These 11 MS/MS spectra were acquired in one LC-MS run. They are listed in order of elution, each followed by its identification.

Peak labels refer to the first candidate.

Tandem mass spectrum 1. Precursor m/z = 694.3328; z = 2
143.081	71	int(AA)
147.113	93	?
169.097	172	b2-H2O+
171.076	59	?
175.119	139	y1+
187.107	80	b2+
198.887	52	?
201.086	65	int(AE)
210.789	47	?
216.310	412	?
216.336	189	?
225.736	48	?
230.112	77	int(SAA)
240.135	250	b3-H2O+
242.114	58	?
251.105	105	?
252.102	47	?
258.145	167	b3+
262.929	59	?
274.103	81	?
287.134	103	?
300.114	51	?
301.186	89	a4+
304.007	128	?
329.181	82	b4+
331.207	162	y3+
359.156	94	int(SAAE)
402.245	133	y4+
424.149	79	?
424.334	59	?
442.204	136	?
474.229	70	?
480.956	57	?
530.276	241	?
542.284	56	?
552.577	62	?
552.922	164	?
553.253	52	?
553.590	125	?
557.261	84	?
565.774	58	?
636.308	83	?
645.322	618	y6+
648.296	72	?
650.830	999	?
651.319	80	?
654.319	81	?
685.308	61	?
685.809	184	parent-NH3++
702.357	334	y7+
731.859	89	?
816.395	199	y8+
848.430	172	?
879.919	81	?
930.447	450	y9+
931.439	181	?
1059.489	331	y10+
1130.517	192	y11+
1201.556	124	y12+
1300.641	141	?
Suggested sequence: VSAAENNGNEAGVR
Estimated probability: 99%
Alternative assignments: none close

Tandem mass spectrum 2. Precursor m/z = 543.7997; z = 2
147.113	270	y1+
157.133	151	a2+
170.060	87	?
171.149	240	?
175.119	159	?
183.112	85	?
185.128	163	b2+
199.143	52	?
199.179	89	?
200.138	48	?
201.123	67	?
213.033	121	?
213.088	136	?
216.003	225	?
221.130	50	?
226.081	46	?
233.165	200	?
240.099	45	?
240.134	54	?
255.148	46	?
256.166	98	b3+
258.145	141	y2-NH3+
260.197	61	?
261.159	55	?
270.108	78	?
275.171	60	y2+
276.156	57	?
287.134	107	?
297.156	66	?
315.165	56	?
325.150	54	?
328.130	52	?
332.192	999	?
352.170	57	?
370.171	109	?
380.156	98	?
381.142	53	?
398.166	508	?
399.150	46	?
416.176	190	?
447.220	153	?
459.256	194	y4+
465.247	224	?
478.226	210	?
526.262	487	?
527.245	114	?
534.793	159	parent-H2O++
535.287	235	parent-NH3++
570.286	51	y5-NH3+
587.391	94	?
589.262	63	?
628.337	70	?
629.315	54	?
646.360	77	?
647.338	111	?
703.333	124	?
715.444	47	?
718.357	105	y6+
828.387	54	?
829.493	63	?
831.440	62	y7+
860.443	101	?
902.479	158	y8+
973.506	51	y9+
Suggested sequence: LAALMQPSQK
Estimated probability: 90%
Alternative assignments: none close

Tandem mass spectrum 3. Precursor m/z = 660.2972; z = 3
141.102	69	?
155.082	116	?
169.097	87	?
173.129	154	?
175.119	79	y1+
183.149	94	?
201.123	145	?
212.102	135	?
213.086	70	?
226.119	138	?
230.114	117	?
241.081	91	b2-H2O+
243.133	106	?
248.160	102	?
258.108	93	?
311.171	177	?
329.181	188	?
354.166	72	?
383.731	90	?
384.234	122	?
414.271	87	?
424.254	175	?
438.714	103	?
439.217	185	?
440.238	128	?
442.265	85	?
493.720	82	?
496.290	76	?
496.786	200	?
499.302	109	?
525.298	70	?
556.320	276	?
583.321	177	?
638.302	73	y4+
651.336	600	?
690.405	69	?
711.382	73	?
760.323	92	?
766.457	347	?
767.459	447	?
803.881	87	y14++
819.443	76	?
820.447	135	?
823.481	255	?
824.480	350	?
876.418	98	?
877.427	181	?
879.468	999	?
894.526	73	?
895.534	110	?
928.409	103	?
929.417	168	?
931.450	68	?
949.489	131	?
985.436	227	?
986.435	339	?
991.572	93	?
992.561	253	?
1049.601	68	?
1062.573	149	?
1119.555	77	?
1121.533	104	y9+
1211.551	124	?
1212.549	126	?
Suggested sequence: EENPATESPDTGLYYHR
Estimated probability: 90%
Alternative assignments: none close
Looks chimeric with: SGDRGETGPAGPAGPIGPVGAR (3+), giving 499.302 = y5+, 556.320 = y6+, 760.323 = b8+, 766.457 = y8+, 823.481 = y9+, 928.409 = b10+, 985.436 = b11+, 991.572 = y11+

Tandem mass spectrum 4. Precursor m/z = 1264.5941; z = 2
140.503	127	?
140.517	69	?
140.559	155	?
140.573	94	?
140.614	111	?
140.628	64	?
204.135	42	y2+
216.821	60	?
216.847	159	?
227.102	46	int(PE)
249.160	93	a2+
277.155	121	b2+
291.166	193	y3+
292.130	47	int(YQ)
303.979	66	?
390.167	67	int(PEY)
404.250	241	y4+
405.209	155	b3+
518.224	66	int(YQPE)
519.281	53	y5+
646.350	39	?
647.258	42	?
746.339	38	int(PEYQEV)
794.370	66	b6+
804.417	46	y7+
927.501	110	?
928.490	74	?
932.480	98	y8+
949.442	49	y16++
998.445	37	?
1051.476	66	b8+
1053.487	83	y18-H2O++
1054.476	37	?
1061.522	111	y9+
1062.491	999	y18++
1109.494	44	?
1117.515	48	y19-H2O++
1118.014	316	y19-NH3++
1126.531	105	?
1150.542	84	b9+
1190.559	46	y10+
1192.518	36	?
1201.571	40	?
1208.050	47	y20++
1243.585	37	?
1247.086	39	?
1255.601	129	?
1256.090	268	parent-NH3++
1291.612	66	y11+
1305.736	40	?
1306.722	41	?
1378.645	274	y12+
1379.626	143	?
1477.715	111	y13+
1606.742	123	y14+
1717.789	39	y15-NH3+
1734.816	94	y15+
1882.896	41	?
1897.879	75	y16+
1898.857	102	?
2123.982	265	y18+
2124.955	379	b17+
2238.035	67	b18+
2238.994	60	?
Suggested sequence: LYQPEYQEVSTEEQREDISGK
Estimated probability: 99%
Alternative assignments: none close

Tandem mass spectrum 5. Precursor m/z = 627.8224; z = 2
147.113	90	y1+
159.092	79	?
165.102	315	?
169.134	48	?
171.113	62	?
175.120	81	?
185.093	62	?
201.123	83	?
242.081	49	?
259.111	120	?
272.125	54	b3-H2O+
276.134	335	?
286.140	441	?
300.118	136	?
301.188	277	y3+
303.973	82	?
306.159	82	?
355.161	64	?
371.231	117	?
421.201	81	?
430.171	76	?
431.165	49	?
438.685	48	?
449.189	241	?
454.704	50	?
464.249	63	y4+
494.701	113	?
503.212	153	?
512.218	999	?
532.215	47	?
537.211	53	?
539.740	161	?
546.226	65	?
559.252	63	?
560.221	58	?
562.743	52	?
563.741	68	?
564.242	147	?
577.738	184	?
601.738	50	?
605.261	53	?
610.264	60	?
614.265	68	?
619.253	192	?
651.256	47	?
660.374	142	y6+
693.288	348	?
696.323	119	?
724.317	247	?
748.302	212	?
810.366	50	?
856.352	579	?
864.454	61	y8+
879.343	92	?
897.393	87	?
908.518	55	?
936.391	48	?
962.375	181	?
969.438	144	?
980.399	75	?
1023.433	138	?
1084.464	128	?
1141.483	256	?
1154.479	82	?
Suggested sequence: STTTGFPVYPGK
Estimated probability: 90%
Alternative assignments: none close
Looks chimeric with: LGDLYEEEMR (2+), giving 171.113 = b2+, 175.120 = y1+, 286.140 = b3+, 306.159 = y2+, 564.242 = y4+, 693.288 = y5+, 856.352 = y6+, 969.438 = y7+, 1084.464 = y8+, 1141.483 = y9+

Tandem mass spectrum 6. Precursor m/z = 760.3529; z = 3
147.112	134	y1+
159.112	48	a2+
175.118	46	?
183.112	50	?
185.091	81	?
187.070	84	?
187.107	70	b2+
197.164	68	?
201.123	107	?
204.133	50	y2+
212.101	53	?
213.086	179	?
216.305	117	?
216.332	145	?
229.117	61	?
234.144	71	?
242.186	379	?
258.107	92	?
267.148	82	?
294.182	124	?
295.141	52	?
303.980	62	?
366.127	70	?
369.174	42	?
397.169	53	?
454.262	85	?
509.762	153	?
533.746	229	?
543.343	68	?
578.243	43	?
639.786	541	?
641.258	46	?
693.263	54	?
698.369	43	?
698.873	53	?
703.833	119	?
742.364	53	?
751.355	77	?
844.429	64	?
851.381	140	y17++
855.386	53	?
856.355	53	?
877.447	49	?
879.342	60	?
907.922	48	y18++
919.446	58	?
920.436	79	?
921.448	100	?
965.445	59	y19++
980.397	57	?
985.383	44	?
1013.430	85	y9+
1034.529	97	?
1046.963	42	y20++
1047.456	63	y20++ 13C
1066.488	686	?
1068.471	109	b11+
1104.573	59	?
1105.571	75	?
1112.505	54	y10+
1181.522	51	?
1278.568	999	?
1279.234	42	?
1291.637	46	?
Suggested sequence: VSYDLGSGMASVVSNQNHNDGK
Estimated probability: 90%
Alternative assignments: none close

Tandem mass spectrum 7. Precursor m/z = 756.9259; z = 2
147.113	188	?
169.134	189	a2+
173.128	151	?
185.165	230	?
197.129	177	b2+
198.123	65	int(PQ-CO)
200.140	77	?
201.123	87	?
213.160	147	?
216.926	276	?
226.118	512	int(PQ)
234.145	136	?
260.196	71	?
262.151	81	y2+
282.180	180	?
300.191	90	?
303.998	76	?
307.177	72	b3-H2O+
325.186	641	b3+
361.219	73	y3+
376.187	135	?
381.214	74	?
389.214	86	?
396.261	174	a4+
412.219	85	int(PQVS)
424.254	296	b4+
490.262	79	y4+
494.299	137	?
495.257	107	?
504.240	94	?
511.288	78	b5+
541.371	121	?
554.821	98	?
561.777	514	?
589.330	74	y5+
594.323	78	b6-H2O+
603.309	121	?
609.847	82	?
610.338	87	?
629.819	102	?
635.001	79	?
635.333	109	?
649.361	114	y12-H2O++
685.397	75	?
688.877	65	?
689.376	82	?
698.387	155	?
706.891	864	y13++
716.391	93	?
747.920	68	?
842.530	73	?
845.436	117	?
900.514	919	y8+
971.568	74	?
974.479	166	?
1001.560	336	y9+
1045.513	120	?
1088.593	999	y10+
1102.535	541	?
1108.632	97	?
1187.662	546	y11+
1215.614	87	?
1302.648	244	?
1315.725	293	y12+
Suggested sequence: VPQVSTPTLVEVSR picked at isotope +1
Estimated probability: 90%
Alternative assignments: none close
Looks chimeric with: LVSIGAEEIVDGNAK (2+), giving 147.113 = y1+, 213.160 = b2+, 300.191 = b3+, 389.214 = y4+, 504.240 = y5+, 603.309 = y6+, 716.391 = y7+, 845.436 = y8+, 974.479 = y9+, 1045.513 = y10+, 1102.535 = y11+, 1215.614 = y12+, 1302.648 = y13+

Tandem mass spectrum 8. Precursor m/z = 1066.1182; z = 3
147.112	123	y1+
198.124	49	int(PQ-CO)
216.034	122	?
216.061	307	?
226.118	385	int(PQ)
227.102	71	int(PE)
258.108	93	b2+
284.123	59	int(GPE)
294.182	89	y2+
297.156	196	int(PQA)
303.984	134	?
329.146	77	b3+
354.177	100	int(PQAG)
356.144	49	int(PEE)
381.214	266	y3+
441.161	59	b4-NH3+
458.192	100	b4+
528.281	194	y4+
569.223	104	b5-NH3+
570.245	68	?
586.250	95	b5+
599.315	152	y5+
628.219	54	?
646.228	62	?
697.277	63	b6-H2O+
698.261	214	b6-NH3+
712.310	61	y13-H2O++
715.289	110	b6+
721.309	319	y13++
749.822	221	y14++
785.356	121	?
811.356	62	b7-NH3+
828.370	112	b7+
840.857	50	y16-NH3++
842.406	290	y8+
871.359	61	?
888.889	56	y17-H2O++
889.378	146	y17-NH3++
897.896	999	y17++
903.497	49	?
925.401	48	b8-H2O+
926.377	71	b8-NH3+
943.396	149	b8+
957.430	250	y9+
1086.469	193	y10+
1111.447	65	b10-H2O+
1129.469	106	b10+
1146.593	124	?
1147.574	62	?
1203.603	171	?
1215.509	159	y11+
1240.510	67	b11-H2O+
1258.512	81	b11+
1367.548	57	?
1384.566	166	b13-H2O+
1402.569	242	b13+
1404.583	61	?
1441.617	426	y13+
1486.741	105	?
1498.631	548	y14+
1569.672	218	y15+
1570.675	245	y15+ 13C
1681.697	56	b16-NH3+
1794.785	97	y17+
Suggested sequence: QEAEQELDGEEGSPQAGPEEEDGGEAFSFK
Estimated probability: 99%
Alternative assignments: none close

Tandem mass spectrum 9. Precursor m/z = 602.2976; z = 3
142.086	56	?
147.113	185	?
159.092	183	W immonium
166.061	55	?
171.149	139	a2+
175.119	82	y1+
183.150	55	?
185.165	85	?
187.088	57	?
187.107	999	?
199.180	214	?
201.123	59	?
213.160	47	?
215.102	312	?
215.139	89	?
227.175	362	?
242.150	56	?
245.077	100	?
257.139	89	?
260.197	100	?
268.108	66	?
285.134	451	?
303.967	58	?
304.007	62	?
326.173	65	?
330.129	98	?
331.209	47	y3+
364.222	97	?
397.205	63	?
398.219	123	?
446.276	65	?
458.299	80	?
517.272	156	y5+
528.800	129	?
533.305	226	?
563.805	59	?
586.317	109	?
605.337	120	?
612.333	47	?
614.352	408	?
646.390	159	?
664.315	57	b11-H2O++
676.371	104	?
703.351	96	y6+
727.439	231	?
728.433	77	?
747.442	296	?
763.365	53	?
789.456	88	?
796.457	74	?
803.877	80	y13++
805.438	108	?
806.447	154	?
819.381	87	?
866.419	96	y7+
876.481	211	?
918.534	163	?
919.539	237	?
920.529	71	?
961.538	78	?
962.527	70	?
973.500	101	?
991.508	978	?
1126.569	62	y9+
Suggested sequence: VVNNDHFLYWGEVGR
Estimated probability: 90%
Alternative assignments: none close

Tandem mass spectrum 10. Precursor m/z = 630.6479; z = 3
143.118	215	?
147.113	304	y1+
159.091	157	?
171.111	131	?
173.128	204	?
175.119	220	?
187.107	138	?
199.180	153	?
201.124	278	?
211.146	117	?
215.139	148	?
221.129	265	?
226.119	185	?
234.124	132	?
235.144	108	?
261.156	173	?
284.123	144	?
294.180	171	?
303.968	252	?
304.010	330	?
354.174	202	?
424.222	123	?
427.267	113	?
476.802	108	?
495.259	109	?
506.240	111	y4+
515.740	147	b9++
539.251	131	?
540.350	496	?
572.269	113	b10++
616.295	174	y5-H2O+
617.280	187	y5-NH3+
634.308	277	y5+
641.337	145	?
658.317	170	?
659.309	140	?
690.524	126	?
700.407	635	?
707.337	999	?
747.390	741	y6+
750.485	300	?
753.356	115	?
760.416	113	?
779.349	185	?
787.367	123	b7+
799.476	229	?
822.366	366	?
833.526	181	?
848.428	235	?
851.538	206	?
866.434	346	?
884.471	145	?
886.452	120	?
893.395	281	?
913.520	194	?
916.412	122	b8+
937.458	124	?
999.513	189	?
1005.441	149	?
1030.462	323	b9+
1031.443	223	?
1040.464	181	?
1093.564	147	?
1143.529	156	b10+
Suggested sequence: AGMERELENIIQETEK
Estimated probability: 90%
Alternative assignments: none close
Looks chimeric with: KQGLLPLTFADPADYNK (3+), giving 261.156 = y2+, 427.267 = b4+, 540.350 = b5+, 707.337 = y6+, 750.485 = b7+, 893.395 = y8+, 1040.464 = y9+

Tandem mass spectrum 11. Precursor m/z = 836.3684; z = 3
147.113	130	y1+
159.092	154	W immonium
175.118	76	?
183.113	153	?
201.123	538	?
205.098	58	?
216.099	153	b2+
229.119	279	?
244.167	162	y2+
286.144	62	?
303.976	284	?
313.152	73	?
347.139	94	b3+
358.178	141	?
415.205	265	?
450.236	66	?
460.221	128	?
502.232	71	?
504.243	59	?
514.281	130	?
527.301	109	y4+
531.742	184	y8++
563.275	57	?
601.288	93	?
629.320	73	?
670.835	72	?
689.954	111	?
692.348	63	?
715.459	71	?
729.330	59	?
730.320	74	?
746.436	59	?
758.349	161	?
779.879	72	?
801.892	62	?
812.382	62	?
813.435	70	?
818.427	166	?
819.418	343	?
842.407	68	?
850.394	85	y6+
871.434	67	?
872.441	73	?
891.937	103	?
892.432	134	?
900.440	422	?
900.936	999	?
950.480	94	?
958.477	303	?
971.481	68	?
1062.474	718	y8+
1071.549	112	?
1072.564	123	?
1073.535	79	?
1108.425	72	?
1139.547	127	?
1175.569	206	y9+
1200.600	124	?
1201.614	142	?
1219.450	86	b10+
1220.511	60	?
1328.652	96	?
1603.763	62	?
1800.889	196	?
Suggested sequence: SQMYSTDYDQILPDC(cam)YPWPK
Estimated probability: 90%
Alternative assignments: none close

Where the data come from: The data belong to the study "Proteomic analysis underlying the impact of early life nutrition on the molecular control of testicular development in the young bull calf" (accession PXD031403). The specimen is from Bos taurus. The sample: material: testes parenchyma. Cleaved with trypsin. Spectra were recorded on Q Exactive using HCD fragmentation.